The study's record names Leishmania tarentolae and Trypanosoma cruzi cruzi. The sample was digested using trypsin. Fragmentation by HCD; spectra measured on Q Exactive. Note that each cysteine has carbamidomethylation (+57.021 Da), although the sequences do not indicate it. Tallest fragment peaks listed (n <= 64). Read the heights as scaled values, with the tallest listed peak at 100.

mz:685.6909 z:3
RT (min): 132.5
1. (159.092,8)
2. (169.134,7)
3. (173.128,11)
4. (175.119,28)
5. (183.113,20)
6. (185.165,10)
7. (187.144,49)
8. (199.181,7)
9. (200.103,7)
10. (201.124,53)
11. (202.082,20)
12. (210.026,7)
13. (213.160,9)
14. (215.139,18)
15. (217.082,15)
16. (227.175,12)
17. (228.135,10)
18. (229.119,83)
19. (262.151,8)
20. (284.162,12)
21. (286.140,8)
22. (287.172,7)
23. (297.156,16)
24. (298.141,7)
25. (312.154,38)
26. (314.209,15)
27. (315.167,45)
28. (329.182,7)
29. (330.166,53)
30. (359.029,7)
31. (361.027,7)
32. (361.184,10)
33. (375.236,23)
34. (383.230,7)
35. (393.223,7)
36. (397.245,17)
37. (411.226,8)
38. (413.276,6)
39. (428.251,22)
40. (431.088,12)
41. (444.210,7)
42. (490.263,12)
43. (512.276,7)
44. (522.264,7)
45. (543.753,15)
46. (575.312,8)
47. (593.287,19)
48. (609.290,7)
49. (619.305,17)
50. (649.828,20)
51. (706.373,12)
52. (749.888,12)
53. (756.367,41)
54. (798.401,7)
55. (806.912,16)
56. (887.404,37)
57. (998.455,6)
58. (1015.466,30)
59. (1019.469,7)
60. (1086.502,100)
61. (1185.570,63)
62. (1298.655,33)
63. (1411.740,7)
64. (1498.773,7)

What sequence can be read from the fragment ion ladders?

With m/z 685.6909 and charge 3+, the precursor has a neutral mass of 2054.051 Da.

y ladder, read from the C-terminal end, beginning with water plus a proton (19.018):
y1 175.119: +156.101 = R
y2 262.151: +87.032 = S
y3 375.236: +113.085 = L/I
y4 490.263: +115.027 = D
y5 619.305: +129.042 = E
y6 756.367: +137.062 = H
y7 887.404: +131.037 = M
y8 1015.466: +128.062 = Q
y9 1086.502: +71.036 = A
y10 1185.570: +99.068 = V
y11 1298.655: +113.085 = L/I
y12 1411.740: +113.085 = L/I
y13 1498.773: +87.033 = S
Delta mass, final y ion to intact peptide (MH+): 556.29 = a stretch of undetermined residues

b series, read from the N-terminus, beginning at a proton (1.007):
b2 229.119: +228.112 = perhaps D + L/I, or E + V, or M + P (order unknown)
b3 330.166: +101.047 = T

b 330.166 plus y 1498.773 differs from the neutral mass plus two protons by 227.13 = perhaps A + R, or L/I + N, or Q + V (order unknown)

Result: <gap 228.112>T<gap 227.13>SLLVAQMHEDLSR, incomplete where a mass is shown. I and L are not distinguished.

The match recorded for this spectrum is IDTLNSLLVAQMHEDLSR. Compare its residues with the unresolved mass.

228.112 Da is ID, whose residues add up to 228.111.
227.13 Da is LN, whose residues add up to 227.127.
Whole peptide: calculated 2054.047 Da, measured 2054.051.

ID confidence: firm
Identified fragments: y(9) = 1086.502; b(2) = 229.119; y(10) = 1185.570; a(2) = 201.124; b(3) = 330.166; int TL-CO = 187.144; int LNS = 315.167; y(6) = 756.367; b(3)-H2O = 312.154; y(7) = 887.404; y(11) = 1298.655; y(8) = 1015.466; y(1) = 175.119; y(3) = 375.236; int LNSL = 428.251; int NS = 202.082; y(11) 2+ = 649.828; y(10) 2+ = 593.287; int TL = 215.139; y(5) = 619.305; y(14) 2+ = 806.912; int LNS-H2O = 297.156; int SLL = 314.209; y(9) 2+ = 543.753; int DT = 217.082; y(12) 2+ = 706.373; y(4) = 490.263; int LL = 227.175; y(13) 2+ = 749.888; int LV-CO = 185.165; int LN = 228.135; int LV = 213.160; y(2) = 262.151; y(13) = 1498.773; y(14)-NH3 2+ = 798.401; y(7) 2+ = 444.210; int LL-CO = 199.181; int TLN = 329.182; int AQ = 200.103; y(12) = 1411.740; int SLLV = 413.276